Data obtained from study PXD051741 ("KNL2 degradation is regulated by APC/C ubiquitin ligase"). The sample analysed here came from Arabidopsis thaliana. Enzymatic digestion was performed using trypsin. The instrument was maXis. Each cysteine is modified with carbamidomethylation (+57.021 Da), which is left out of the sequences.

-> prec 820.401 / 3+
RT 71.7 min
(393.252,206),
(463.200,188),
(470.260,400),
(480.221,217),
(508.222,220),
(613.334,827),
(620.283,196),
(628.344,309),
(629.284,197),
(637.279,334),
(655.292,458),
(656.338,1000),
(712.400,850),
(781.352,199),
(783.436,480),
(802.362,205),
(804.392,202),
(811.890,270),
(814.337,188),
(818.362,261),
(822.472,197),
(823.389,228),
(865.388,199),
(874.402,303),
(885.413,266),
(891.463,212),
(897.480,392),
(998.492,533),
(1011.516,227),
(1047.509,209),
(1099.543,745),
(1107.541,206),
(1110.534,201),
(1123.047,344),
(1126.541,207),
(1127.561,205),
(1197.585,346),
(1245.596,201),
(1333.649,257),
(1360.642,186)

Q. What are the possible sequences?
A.
* DVDGLTHFLTYADNNAVGYFVK | 99%

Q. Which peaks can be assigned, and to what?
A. 712.400 y6 | 613.334 y5 | 1099.543 b10 | 998.492 b9 | 783.436 y7 | 897.480 y8 | 1197.585 y11 | 1123.047 y20(2+) | 874.402 b16(2+) | 885.413 b8 | 1333.649 b12 | 1011.516 y9 | 1126.541 y10 | 393.252 y3 | 865.388 b16-H2O(2+) | 1360.642 y12

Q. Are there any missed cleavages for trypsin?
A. Missed cleavages: none.

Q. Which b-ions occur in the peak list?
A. b8, b9, b10, b12 and b16.